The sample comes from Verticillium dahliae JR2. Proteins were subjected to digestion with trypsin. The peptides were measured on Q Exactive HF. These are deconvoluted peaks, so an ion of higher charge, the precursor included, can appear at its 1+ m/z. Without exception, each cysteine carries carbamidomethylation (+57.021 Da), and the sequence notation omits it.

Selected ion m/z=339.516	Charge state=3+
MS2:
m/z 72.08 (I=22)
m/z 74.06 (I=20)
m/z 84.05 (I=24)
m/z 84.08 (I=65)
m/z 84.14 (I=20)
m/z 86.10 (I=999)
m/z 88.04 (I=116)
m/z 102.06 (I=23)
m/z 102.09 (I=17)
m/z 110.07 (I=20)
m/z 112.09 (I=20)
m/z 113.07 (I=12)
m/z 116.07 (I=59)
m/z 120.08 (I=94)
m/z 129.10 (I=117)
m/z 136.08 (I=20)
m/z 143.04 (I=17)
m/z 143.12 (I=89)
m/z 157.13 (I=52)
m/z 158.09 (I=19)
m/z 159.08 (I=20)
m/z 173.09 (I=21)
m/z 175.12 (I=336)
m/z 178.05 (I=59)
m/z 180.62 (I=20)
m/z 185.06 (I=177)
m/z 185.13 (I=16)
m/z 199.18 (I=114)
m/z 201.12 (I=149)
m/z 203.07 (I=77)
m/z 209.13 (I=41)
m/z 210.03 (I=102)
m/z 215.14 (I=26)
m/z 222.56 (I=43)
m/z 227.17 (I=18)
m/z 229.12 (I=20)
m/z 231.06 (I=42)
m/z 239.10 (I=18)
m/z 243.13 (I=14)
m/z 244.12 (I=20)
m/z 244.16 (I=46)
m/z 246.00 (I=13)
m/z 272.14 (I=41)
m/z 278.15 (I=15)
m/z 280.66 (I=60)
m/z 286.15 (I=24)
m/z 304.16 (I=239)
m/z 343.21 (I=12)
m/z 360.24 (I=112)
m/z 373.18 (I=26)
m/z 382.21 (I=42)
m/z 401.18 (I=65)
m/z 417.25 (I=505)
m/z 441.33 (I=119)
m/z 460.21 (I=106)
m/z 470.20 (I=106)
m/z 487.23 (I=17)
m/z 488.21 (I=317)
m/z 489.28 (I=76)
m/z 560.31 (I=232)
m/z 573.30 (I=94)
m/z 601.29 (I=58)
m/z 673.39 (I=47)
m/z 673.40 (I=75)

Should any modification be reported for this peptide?
None.

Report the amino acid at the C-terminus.
R, that is, arginine.

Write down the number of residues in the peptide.
Number of residues: 9.

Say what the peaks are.
y1 175.12
y3 360.24
y3++ 180.62
y4 489.28
y5 560.31
y5++ 280.66
y6 673.40
b2 231.06
y1-NH3 158.09
y3-NH3 343.21
a1 88.04
a2 203.07
E-H2O immonium 84.05
K-NH3 immonium 84.08
L/I immonium 86.10
E immonium 102.06
R-NH3 immonium 112.09

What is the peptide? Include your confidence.
DDLLAEGKR
Match confidence: very high

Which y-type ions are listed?
y1, y3, y4, y5 and y6.

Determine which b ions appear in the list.
b2.